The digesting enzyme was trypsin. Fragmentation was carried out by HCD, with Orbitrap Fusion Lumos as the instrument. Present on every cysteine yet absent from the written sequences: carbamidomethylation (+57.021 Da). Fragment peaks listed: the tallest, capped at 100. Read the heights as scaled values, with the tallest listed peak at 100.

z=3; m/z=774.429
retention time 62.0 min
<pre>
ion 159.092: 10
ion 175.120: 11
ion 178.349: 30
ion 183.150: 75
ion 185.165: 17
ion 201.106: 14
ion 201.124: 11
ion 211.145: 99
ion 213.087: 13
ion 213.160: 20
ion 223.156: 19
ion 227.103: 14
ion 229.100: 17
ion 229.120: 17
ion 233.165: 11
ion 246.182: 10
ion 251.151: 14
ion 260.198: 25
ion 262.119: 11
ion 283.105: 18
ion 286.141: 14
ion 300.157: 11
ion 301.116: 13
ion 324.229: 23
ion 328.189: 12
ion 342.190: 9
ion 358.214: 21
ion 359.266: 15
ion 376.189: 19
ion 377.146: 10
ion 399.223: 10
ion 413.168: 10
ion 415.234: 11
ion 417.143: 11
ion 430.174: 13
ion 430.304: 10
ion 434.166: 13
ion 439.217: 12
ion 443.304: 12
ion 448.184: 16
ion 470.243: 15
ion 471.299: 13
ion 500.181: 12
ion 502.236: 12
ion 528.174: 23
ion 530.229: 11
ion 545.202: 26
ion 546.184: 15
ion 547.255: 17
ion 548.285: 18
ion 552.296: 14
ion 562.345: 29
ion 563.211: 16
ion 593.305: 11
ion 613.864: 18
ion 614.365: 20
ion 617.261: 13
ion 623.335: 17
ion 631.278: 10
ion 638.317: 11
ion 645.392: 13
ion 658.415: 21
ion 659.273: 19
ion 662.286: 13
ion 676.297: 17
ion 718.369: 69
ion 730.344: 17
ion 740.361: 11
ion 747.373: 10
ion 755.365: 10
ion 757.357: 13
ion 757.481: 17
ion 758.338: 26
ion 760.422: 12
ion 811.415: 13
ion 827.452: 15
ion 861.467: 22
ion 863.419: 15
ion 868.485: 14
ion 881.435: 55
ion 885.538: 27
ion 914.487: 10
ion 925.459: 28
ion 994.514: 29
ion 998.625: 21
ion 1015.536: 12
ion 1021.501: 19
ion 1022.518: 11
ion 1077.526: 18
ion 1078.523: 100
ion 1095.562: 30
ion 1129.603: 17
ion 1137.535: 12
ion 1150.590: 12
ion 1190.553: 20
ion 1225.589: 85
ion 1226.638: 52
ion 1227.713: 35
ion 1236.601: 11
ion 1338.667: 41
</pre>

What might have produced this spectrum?
HIGMIAGGSGITPMLQVIDAIVK
Probability: 99%
Lower-ranked matches: -

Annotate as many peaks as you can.
a(2): 223.156
y(2): 246.182
b(2): 251.151
y(3): 359.266
y(4): 430.304
b(4): 439.217
b(12)^2: 548.285
b(5): 552.296
y(11)^2: 613.864
y(11)^2 isotope: 614.365
b(6): 623.335
y(6): 658.415
y(7): 757.481
b(10)-H2O: 863.419
b(10): 881.435
y(8): 885.538
b(11): 994.514
y(9): 998.625
b(12): 1095.562

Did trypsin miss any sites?
No.

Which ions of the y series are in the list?
y2, y3, y4, y6, y7, y8, y9 and y11.